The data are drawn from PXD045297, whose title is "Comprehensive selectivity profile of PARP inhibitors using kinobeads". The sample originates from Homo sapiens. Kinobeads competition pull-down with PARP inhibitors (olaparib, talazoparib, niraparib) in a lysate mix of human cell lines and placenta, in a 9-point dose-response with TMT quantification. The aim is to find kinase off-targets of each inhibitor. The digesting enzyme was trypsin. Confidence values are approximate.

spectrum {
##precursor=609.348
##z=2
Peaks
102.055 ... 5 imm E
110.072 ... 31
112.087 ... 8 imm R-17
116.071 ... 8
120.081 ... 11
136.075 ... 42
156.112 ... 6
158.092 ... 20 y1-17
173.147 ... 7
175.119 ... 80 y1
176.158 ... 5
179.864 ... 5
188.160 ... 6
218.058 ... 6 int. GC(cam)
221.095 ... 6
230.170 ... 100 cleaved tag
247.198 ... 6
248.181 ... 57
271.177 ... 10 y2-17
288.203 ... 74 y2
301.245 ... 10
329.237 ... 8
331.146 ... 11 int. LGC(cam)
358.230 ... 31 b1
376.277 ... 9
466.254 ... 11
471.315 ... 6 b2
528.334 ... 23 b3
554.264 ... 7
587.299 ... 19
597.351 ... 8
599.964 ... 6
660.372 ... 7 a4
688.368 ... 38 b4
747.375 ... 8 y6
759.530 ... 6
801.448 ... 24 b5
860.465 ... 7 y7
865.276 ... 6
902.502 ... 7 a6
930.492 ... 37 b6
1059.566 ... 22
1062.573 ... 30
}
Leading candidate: (tmt)-QLGC(cam)LELR
P(correct): 0.99
Close rivals: none
Chemical formula: C49[13C]4H93N14[15N]O15S
Monoisotopic mass: 1216.6801 Da
Share of listed intensity explained: 60%
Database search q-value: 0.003
From protein: Protein-tyrosine kinase 2-beta (PTK2B, Q14289)
Protein's organism: Homo sapiens
Precursor neutral mass: 1216.681 Da
Specificity: one end was not made by the enzyme
Residues whose order the peaks leave open: none